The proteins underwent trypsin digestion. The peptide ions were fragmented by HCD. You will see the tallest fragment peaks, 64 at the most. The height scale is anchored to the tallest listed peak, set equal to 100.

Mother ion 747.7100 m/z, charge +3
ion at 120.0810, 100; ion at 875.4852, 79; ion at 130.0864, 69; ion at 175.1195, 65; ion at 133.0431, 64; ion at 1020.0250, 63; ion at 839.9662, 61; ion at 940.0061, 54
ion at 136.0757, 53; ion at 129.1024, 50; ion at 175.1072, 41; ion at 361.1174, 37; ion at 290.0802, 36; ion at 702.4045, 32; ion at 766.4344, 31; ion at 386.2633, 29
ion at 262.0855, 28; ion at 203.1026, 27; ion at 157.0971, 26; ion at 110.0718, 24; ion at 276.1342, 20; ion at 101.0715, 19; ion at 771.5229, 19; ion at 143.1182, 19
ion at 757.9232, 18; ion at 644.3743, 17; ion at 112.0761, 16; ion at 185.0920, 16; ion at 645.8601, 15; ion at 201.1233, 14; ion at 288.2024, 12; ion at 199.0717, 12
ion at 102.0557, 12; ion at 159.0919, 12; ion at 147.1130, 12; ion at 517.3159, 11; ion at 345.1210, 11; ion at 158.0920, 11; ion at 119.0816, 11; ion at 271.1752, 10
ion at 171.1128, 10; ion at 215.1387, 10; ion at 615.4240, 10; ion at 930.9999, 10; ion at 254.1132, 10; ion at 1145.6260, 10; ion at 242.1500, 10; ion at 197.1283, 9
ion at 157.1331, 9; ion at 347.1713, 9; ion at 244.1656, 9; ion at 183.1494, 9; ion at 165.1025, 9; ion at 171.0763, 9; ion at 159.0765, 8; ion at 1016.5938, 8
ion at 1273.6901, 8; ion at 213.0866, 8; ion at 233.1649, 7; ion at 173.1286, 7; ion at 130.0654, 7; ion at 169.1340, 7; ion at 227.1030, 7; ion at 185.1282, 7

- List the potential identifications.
  TTC(cam)EAFQLQEFDRLTILR (90%)

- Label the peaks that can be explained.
  y1 175.1195, y2 288.2024, y5 615.4240, y6 771.5229, y6^2 386.2633, y8^2 517.3159, y10^2 645.8601, y11^2 702.4045, y12^2 766.4344, y13^2 839.9662, y14^2 875.4852, y15^2 940.0061, y16^2 1020.0250, b2 203.1026, y1-NH3 158.0920, y2-NH3 271.1752, y8-NH3 1016.5938, y9-NH3 1145.6260, y10-NH3 1273.6901, y12-NH3^2 757.9232, y15-H2O^2 930.9999, b2-H2O 185.0920, b3-H2O 345.1210, a2 175.1072, LT-H2O internal 197.1283, LT internal 215.1387, QL internal 242.1500, TC(cam) internal 262.0855, FQ internal 276.1342, C(cam)E internal 290.0802, AFQ internal 347.1713, C(cam)EA internal 361.1174, imm. Q 101.0715, imm. E 102.0557, imm. F 120.0810, imm. C(cam) 133.0431

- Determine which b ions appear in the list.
  b2.

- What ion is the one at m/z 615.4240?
  m/z 615.4240 is assigned as y5, that is, the last 5 residues (LTILR), charge 1+.

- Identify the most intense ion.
  m/z: 120.0810 | Ion: imm. F | Description: the immonium ion of phenylalanine